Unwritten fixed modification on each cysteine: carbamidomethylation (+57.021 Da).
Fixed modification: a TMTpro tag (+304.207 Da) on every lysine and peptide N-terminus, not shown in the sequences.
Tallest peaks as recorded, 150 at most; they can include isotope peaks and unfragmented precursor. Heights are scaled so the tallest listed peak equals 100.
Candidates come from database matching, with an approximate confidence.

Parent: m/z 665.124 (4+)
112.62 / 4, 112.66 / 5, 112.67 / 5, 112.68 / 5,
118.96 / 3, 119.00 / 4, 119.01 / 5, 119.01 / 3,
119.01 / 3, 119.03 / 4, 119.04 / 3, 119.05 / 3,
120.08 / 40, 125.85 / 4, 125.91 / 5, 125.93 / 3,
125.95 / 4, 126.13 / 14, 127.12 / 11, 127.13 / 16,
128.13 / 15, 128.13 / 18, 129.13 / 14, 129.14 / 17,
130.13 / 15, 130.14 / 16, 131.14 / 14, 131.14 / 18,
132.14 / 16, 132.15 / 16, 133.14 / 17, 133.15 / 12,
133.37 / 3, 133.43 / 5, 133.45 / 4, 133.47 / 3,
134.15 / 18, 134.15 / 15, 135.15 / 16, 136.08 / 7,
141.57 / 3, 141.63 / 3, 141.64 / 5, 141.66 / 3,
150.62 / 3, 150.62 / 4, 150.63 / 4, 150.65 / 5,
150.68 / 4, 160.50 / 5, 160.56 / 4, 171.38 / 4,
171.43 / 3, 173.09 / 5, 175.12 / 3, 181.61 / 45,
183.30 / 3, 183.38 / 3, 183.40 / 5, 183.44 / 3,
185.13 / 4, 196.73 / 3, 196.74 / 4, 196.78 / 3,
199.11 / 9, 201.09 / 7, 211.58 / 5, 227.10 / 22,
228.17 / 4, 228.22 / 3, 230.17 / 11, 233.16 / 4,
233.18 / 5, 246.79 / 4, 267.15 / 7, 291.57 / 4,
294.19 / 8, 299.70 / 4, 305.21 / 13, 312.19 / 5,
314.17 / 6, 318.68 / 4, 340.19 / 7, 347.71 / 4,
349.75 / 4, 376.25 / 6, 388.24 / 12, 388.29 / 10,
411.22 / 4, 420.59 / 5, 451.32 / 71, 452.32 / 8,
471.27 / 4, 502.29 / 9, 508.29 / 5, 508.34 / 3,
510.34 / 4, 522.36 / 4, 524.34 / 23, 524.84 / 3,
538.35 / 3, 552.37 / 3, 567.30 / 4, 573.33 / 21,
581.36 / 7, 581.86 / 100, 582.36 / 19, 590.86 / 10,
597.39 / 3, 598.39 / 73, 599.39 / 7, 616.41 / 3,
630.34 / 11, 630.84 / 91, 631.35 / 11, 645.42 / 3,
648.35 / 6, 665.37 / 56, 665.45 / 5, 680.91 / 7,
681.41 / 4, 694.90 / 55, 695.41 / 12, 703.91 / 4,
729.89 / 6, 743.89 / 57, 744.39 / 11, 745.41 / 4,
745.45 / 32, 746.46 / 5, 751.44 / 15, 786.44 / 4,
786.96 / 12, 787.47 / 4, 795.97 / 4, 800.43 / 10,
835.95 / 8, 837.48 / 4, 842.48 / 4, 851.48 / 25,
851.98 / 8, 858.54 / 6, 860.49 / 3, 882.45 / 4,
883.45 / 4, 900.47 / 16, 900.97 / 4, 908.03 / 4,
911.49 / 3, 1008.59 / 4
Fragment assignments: imm F 120.08, tag reporter 126.13, tag reporter 127.12, tag reporter 127.13, tag reporter 128.13, tag reporter 128.13, tag reporter 129.13, tag reporter 129.14, tag reporter 130.13, tag reporter 130.14, tag reporter 131.14, tag reporter 131.14, tag reporter 132.14, tag reporter 132.15, tag reporter 133.14, tag reporter 133.15, tag reporter 134.15, tag reporter 134.15, tag reporter 135.15, int AE-CO 173.09, int IA 185.13, int PE-CO 199.11, int AE 201.09, int PE 227.10, y2++ 299.70, cleaved tag 305.21, int EIA 314.17, int PEI 340.19, b1 376.25, int PEIA 411.22, y1 451.32, y1 isotope 452.32, b3-H3PO4 502.29, b5-H3PO4++ 524.34, b5-H3PO4++ isotope 524.84, b5++ 573.33, y2-NH3 581.36, b6-H3PO4++ 581.86, b6-H3PO4++ isotope 582.36, y2 598.39, y2 isotope 599.39, b6++ 630.84, b6++ isotope 631.35, b8-H3PO4++ 694.90, b8-H3PO4++ isotope 695.41, b8++ 743.89, b8++ isotope 744.39, y3 745.45, y3 isotope 746.46, b9-H3PO4++ 751.44, b10-H3PO4++ 786.96, b10-H3PO4++ isotope 787.47, b9++ 800.43, b10++ 835.95, b11-H3PO4++ 851.48, b11-H3PO4++ isotope 851.98, y4 858.54, b11++ 900.47, b11++ isotope 900.97, b12-H3PO4++ 908.03
Rank 1: AGS(+79.97)LKDPEIAELFFK
Assignment confidence: 99%
Share of listed intensity explained: 70%

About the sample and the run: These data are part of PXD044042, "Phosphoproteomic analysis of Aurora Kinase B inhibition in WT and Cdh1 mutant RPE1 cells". Source species: Homo sapiens. Digestion protease: trypsin. Instrument: Orbitrap Eclipse (fragmentation by HCD).